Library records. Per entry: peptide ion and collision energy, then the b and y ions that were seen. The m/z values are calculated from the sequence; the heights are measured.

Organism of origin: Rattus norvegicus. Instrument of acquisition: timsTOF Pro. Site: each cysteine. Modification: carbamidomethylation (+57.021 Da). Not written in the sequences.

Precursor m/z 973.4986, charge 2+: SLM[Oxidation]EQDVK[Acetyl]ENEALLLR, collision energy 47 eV
720.287 [10000] = b6
348.159 [9370] = b3
401.287 [9053] = y3
819.355 [7896] = b7
514.371 [6948] = y4
1226.710 [6738] = y10
605.260 [6421] = b5
1118.503 [6313] = b9
288.203 [5894] = y2
714.451 [5894] = y6
1341.737 [4631] = y11
477.201 [4211] = b4
957.536 [4211] = y8
585.408 [3999] = y5
828.494 [3789] = y7
1127.642 [2106] = y9
989.461 [1053] = b8

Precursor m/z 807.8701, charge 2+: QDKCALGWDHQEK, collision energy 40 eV
532.218 [10000] = b4
716.340 [7217] = b6
541.273 [6289] = y4
656.300 [5981] = y5
1243.552 [4124] = y10
959.440 [3401] = b8
899.401 [2783] = y7

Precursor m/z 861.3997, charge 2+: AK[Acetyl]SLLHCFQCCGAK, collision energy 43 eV
723.291 [10000] = y6
555.350 [8735] = b5
435.202 [6836] = y4
870.360 [6011] = y7
595.233 [5254] = y5
692.409 [5127] = b6
999.508 [4873] = b8
242.150 [4683] = b2
329.182 [4558] = b3
275.171 [4050] = y3
1030.390 [3923] = y8
1287.597 [3923] = b10
442.266 [3608] = b4
852.440 [3481] = b7
1127.567 [3101] = b9
1480.649 [3037] = y12
1504.649 [2722] = b12
1280.533 [2659] = y10
1167.449 [1582] = y9
1393.617 [1266] = y11

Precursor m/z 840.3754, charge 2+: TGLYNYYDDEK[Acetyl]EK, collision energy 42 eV
805.357 [10000] = y6
968.421 [8760] = y7
1131.484 [6572] = y8
276.155 [6431] = y2
272.160 [5049] = b3
990.420 [4333] = b8
549.267 [4285] = b5
712.330 [4143] = b6
446.261 [4048] = y3
435.224 [3428] = b4
1408.590 [2856] = y10
575.304 [2715] = y4
1245.527 [2715] = y9
690.330 [2476] = y5
1105.447 [2095] = b9

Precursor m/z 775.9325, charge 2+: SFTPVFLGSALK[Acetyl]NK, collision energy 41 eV
759.436 [10000] = y7
235.108 [7988] = b2
544.345 [5859] = y4
261.156 [5088] = y2
702.414 [4792] = y6
1019.588 [4614] = y9
1007.520 [3669] = b10
336.155 [3076] = b3
532.277 [3018] = b5
431.261 [2603] = y3
1316.757 [2544] = y12
1215.710 [2485] = y11
1118.657 [2130] = y10
679.345 [2012] = b6
615.382 [1953] = y5
792.429 [1716] = b7
872.520 [1243] = y8

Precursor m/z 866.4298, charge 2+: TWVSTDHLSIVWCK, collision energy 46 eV
493.223 [10000] = y3
592.291 [10000] = y4
307.143 [8931] = y2
387.203 [7617] = b3
690.309 [7144] = b6
827.368 [6309] = b7
1239.637 [5239] = b11
940.452 [4524] = b8
905.491 [4285] = y7
792.407 [2380] = y6
1042.550 [2262] = y8
1027.484 [1071] = b9

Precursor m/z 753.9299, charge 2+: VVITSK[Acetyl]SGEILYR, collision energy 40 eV
837.446 [10000] = y7
1094.584 [8491] = y9
413.276 [7612] = b4
451.266 [6543] = y3
312.228 [5786] = b3
338.182 [4968] = y2
1195.632 [4905] = y10
670.413 [4653] = b6
693.393 [4592] = y5
1056.594 [4529] = b10
1007.552 [4026] = y8
564.350 [3899] = y4
1308.716 [3647] = y11
757.445 [3584] = b7
814.467 [3396] = b8
1169.678 [3396] = b11
500.308 [2893] = b5
750.414 [1824] = y6
943.509 [692] = b9

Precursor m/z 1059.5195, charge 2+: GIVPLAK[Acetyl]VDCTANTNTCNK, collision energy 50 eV
551.355 [10000] = b6
1298.510 [7544] = y11
820.529 [5830] = b8
636.277 [4050] = y5
935.556 [3926] = b9
1196.634 [3621] = b11
421.186 [3130] = y3
480.318 [3005] = b5
522.234 [3005] = y4
737.325 [2883] = y6
851.368 [2700] = y7
367.234 [2639] = b4
721.461 [2515] = b7
1183.483 [2454] = y10
1023.452 [1411] = y9
1638.721 [1411] = y14
270.181 [1288] = b3
922.405 [675] = y8
1567.684 [675] = y13
1397.578 [552] = y12

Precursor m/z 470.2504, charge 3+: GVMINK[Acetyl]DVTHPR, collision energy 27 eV
504.765 [10000] = y8^2
626.827 [8872] = y10^2
510.278 [8687] = y4
724.374 [6479] = y6
685.370 [5303] = b6
561.307 [4976] = y9^2
272.172 [3943] = y2
676.361 [3943] = y11^2
447.743 [3662] = y7^2
609.347 [3428] = y5
401.222 [3145] = b4
800.397 [2771] = b7
409.231 [2583] = y3
288.138 [2441] = b3
1008.522 [1925] = y8
894.479 [1691] = y7

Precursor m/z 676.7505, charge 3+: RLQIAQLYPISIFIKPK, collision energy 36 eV
710.431 [10000] = b6
823.515 [5337] = b7
745.497 [4968] = y6
986.578 [4233] = b8
945.613 [3435] = y8
632.413 [3252] = y5
511.335 [3130] = b4
582.372 [3005] = b5
642.377 [2208] = b11^2
1042.666 [2208] = y9
832.529 [2147] = y7